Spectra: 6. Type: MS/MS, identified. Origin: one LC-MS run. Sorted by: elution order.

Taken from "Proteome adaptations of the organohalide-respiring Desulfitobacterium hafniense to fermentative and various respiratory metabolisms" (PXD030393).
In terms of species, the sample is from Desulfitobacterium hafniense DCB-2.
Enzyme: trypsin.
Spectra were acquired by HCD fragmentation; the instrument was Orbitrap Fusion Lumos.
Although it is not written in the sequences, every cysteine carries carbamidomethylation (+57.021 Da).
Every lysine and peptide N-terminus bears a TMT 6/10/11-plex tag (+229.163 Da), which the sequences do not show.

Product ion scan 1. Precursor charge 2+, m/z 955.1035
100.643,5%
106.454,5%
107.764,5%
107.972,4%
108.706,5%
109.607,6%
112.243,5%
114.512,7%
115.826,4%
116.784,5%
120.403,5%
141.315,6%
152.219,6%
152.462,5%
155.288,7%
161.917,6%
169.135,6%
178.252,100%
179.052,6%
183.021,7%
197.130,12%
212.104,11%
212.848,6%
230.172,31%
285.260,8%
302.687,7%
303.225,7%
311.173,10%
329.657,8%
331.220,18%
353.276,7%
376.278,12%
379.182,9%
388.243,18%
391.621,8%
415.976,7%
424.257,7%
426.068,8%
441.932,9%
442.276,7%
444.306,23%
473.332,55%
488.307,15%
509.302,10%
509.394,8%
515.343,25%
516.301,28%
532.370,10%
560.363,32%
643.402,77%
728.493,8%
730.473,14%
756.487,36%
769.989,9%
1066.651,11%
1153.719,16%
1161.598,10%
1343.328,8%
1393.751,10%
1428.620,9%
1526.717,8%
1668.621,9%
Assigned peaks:
| m/z | ion |
|---|---|
| 376.278 | y1 +K |
| 473.332 | y2 +P |
| 560.363 | y3 +S |
| 730.473 | y5 +AV |
| 1153.719 | y9 |
| 331.220 | b1 +T |
| 444.306 | b2 +I |
| 515.343 | b3 +A |
| 643.402 | b4 +Q |
| 756.487 | b5 +I |
| 1066.651 | b8 +PNV |
| 303.225 | a1 |
| 728.493 | a5 |
| 311.173 | internal-PNV |
| 424.257 | internal-IPNV |
| 230.172 | intact tag |
Match: TIAQIPNVIAVSPK (confidence 99%)

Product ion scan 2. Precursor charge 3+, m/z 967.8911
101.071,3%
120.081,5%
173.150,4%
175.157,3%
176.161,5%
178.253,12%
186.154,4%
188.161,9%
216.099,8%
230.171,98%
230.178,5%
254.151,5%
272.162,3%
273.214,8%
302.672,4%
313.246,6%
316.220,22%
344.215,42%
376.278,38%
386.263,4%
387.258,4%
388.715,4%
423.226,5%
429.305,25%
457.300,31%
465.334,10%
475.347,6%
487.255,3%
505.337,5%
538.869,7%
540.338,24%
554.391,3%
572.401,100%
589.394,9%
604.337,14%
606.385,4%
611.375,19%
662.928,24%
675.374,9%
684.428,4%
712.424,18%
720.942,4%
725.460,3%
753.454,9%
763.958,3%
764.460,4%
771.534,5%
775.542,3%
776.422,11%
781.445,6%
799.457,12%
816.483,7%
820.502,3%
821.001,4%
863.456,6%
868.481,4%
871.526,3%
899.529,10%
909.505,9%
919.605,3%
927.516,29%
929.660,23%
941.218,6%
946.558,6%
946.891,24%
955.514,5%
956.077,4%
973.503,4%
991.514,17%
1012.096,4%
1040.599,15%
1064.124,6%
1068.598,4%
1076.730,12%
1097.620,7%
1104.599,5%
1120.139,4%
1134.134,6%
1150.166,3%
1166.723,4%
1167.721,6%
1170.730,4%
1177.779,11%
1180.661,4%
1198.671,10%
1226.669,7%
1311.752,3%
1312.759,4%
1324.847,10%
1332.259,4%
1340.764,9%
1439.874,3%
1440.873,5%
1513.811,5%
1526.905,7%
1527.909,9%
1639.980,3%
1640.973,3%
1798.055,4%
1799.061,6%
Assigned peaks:
| m/z | ion |
|---|---|
| 376.278 | y1 +K |
| 475.347 | y2 +V |
| 572.401 | y3 +P |
| 929.660 | y4 +K |
| 465.334 | y4++ |
| 1076.730 | y5 +F |
| 538.869 | y5++ |
| 1177.779 | y6 +T |
| 589.394 | y6++ |
| 1324.847 | y7 +F |
| 662.928 | y7++ |
| 1439.874 | y8 +D |
| 1526.905 | y9 +S |
| 763.958 | y9++ |
| 1639.980 | y10 +L |
| 820.502 | y10++ |
| 1798.055 | y12 +GT |
| 899.529 | y12++ |
| 956.077 | y13++ +I |
| 344.215 | b1 +N |
| 457.300 | b2 +L |
| 604.337 | b3 +M[Oxidation] |
| 675.374 | b4 +A |
| 776.422 | b5 +T |
| 863.456 | b6 +S |
| 991.514 | b7 +Q |
| 1104.599 | b8 +I |
| 554.391 | y3-H2O |
| 540.338 | b3-CH4SO |
| 611.375 | b4-CH4SO |
| 712.424 | b5-CH4SO |
| 799.457 | b6-CH4SO |
| 927.516 | b7-CH4SO |
| 973.503 | b7-H2O |
| 1040.599 | b8-CH4SO |
| 1097.620 | b9-CH4SO |
| 1198.671 | b10-CH4SO |
| 1311.752 | b11-CH4SO |
| 1513.811 | b13-CH4SO |
| 316.220 | a1 |
| 429.305 | a2 |
| 946.558 | parent-CH4SO+++ |
| 216.099 | internal-SQ |
| 254.151 | internal-IGT-H2O |
| 272.162 | internal-IGT |
| 505.337 | internal-FK |
| 606.385 | internal-TFK |
| 753.454 | internal-FTFK |
| 101.071 | immonium Q |
| 120.081 | immonium F |
| 230.171 | intact tag |
| 764.460 | y9++ isotope |
| 821.001 | y10++ isotope |
| 1312.759 | b11-CH4SO isotope |
| 1440.873 | y8 isotope |
| 1527.909 | y9 isotope |
| 1640.973 | y10 isotope |
| 1799.061 | y12 isotope |
Match: NLM[Oxidation]ATSQIGTLSDFTFKPVK (confidence 99%)

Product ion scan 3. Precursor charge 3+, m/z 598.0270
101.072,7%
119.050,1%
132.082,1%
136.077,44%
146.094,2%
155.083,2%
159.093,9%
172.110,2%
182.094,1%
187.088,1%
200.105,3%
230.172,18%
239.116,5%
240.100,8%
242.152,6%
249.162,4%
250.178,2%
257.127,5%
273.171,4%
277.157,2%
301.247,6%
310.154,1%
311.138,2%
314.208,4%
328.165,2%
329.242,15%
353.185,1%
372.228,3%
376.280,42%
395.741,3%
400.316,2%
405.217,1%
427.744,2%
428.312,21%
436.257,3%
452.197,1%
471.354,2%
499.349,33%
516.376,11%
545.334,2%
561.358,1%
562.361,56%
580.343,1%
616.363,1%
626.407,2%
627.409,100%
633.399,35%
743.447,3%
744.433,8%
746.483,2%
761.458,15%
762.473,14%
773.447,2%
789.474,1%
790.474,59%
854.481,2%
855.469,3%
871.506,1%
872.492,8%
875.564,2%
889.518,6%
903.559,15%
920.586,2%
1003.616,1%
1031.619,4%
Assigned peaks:
| m/z | ion |
|---|---|
| 376.280 | y1 +K |
| 562.361 | y2 +W |
| 633.399 | y3 +A |
| 761.458 | y4 +Q |
| 889.518 | y5 +Q |
| 329.242 | b1 +V |
| 428.312 | b2 +V |
| 499.349 | b3 +A |
| 627.409 | b4 +Q |
| 790.474 | b5 +Y |
| 903.559 | b6 +L |
| 1031.619 | b7 +Q |
| 545.334 | y2-NH3 |
| 273.171 | y2-NH3++ |
| 743.447 | y4-H2O |
| 744.433 | y4-NH3 |
| 872.492 | y5-NH3 |
| 773.447 | b5-NH3 |
| 301.247 | a1 |
| 400.316 | a2 |
| 471.354 | a3 |
| 875.564 | a6 |
| 172.110 | internal-AQ-CO |
| 200.105 | internal-AQ |
| 242.152 | internal-LQ |
| 249.162 | internal-YL-CO |
| 257.127 | internal-QQ |
| 277.157 | internal-YL |
| 328.165 | internal-QQA |
| 405.217 | internal-QYL |
| 101.072 | immonium Q |
| 136.077 | immonium Y |
| 159.093 | immonium W |
| 230.172 | intact tag |
Match: VVAQYLQQAWK (confidence 99%)

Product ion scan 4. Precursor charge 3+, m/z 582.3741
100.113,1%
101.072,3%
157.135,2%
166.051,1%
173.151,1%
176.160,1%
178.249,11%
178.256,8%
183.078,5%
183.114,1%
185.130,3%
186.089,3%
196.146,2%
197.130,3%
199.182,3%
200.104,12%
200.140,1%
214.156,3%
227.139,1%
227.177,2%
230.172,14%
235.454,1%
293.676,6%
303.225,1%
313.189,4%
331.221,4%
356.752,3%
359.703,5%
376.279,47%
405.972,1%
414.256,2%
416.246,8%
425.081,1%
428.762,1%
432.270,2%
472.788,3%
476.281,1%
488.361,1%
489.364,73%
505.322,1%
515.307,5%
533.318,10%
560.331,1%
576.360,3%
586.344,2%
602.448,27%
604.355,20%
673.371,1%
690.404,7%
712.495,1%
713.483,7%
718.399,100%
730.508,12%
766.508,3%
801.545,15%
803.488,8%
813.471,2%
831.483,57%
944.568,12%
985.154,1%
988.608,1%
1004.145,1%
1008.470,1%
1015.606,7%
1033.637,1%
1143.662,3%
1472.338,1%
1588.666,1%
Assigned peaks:
| m/z | ion |
|---|---|
| 376.279 | y1 +K |
| 489.364 | y2 +L |
| 602.448 | y3 +I |
| 730.508 | y4 +Q |
| 801.545 | y5 +A |
| 331.221 | b1 +T |
| 432.270 | b2 +T |
| 533.318 | b3 +T |
| 604.355 | b4 +A |
| 718.399 | b5 +N |
| 831.483 | b6 +L |
| 944.568 | b7 +L |
| 1015.606 | b8 +A |
| 1143.662 | b9 +Q |
| 712.495 | y4-H2O |
| 713.483 | y4-NH3 |
| 414.256 | b2-H2O |
| 515.307 | b3-H2O |
| 586.344 | b4-H2O |
| 813.471 | b6-H2O |
| 303.225 | a1 |
| 505.322 | a3 |
| 576.360 | a4 |
| 690.404 | a5 |
| 803.488 | a6 |
| 157.135 | internal-LA-CO |
| 185.130 | internal-LA |
| 186.089 | internal-AN |
| 199.182 | internal-LL-CO |
| 200.104 | internal-AQ |
| 227.177 | internal-LL |
| 313.189 | internal-LAQ |
| 101.072 | immonium Q |
| 230.172 | intact tag |
Match: TTTANLLAQILK (confidence 99%)

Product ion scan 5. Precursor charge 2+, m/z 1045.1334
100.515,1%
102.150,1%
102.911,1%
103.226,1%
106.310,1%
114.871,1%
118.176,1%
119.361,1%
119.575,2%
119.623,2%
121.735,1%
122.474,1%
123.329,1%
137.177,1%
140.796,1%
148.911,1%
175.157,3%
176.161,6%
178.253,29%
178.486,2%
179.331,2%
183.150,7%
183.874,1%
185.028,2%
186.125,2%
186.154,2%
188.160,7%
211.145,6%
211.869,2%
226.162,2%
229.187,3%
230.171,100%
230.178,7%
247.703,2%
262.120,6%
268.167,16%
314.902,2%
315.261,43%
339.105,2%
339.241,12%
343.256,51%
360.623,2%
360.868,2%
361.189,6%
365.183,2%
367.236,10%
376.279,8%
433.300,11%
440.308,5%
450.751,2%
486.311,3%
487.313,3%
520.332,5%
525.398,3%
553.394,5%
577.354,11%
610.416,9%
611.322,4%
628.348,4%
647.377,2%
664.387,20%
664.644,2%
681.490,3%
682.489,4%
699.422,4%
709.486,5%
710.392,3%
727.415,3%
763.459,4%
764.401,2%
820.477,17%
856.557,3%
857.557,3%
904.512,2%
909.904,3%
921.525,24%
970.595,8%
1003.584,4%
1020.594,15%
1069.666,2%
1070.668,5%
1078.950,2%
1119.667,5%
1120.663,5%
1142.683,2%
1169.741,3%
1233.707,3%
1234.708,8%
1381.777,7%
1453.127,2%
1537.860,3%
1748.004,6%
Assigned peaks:
| m/z | ion |
|---|---|
| 376.279 | y1 +K |
| 433.300 | y2 +G |
| 520.332 | y3 +S |
| 577.354 | y4 +G |
| 664.387 | y5 +S |
| 763.459 | y6 +V |
| 820.477 | y7 +G |
| 921.525 | y8 +T |
| 1020.594 | y9 +V |
| 1119.667 | y10 +V |
| 1233.707 | y11 +N |
| 343.256 | b1 +I |
| 440.308 | b2 +P |
| 553.394 | b3 +L |
| 610.416 | b4 +G |
| 709.486 | b5 +V |
| 856.557 | b6 +F |
| 970.595 | b7 +N |
| 1069.666 | b8 +V |
| 315.261 | a1 |
| 525.398 | a3 |
| 681.490 | a5 |
| 183.150 | internal-PL-CO |
| 211.145 | internal-PL |
| 262.120 | internal-FN |
| 268.167 | internal-PLG |
| 361.189 | internal-VFN |
| 367.236 | internal-PLGV |
| 628.348 | internal-PLGVFN |
| 230.171 | intact tag |
| 857.557 | b6 isotope |
| 1120.663 | y10 isotope |
Match: IPLGVFNVVTGVSGSGK (confidence 99%)

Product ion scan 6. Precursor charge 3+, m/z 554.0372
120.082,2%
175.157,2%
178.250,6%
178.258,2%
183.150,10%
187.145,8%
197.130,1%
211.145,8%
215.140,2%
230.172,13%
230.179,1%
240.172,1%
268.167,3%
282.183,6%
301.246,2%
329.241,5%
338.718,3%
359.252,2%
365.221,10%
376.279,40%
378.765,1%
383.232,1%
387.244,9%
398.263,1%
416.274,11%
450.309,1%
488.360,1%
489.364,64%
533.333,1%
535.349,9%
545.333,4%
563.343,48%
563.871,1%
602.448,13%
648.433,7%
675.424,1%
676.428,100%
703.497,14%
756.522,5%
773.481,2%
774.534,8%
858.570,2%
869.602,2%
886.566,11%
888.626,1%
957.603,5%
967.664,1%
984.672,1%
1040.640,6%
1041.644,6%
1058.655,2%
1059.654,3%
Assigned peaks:
| m/z | ion |
|---|---|
| 376.279 | y1 +K |
| 489.364 | y2 +L |
| 602.448 | y3 +L |
| 703.497 | y4 +T |
| 774.534 | y5 +A |
| 984.672 | y7 +PL |
| 329.241 | b1 +V |
| 416.274 | b2 +S |
| 563.343 | b3 +F |
| 676.428 | b4 +L |
| 773.481 | b5 +P |
| 886.566 | b6 +L |
| 957.603 | b7 +A |
| 1058.655 | b8 +T |
| 359.252 | y1-NH3 |
| 756.522 | y5-H2O |
| 378.765 | y5-H2O++ |
| 869.602 | y6-H2O |
| 398.263 | b2-H2O |
| 545.333 | b3-H2O |
| 1040.640 | b8-H2O |
| 301.246 | a1 |
| 535.349 | a3 |
| 648.433 | a4 |
| 858.570 | a6 |
| 183.150 | internal-LP-CO |
| 187.145 | internal-TL-CO |
| 197.130 | internal-TL-H2O |
| 211.145 | internal-LP |
| 215.140 | internal-TL |
| 282.183 | internal-PLA |
| 383.232 | internal-PLAT |
| 120.082 | immonium F |
| 230.172 | intact tag |
| 1041.644 | b8-H2O isotope |
Match: VSFLPLATLLK (confidence 99%)